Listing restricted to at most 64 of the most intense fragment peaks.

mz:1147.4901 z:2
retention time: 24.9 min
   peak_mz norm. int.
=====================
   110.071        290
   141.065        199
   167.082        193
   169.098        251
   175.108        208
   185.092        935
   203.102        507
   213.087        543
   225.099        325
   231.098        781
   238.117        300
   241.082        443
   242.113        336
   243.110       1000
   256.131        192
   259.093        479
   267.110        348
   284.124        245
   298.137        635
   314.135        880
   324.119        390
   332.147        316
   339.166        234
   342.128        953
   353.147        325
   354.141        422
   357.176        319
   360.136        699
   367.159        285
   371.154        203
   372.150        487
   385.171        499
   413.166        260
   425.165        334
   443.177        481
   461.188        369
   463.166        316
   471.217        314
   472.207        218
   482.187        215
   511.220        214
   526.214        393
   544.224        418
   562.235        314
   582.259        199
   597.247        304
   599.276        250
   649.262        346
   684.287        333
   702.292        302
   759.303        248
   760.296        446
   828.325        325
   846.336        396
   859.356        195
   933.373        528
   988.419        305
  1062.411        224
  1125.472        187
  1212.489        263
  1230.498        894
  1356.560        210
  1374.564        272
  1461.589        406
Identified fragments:
- 243.110: y2
- 185.092: b2-H2O
- 1230.498: y11
- 314.135: b3-H2O
- 231.098: internal TE
- 298.137: internal PAE
- 213.087: internal TE-H2O
- 933.373: y8
- 203.102: b2
- 385.171: internal SPAE
- 372.150: y3
- 443.177: b4-H2O
- 259.093: internal EE
- 241.082: internal EE-H2O
- 354.141: y3-H2O
- 544.224: b5-H2O
- 1461.589: y14
- 846.336: y7
- 461.188: b4
- 267.110: internal EH
- 242.113: internal GSP
- 225.099: y2-H2O
- 828.325: y7-H2O
- 357.176: internal QVE
- 332.147: b3
- 471.217: y4
- 562.235: b5
- 702.292: b7-H2O
- 238.117: internal SPA-H2O
- 110.071: imm H
- 1374.564: y13
- 1212.489: y11-H2O
- 169.098: internal PA
- 599.276: y5
- 759.303: y6
- 339.166: internal QVE-H2O
- 1062.411: y9
- 472.207: internal PAESS
- 1356.560: y13-H2O
- 175.108: a2
- 582.259: y5-NH3
- 256.131: internal SPA
Putative peptide: TTEETASISGSPAESSC(cam)QVEHS (99%)
Mods: carbamidomethylation on C17 | Precursor error: +0.2 ppm | Explained intensity: 70% | Bond coverage: 15 of 21 | Residues the ladder does not order: A6-I8, G10-S11, P12-A13, H21-S22

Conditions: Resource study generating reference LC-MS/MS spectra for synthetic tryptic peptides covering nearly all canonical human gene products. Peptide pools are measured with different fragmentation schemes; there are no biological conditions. Recorded for this sample: run type: standard. Fragment ions were generated by HCD. Origin: chemical peptide synthesis.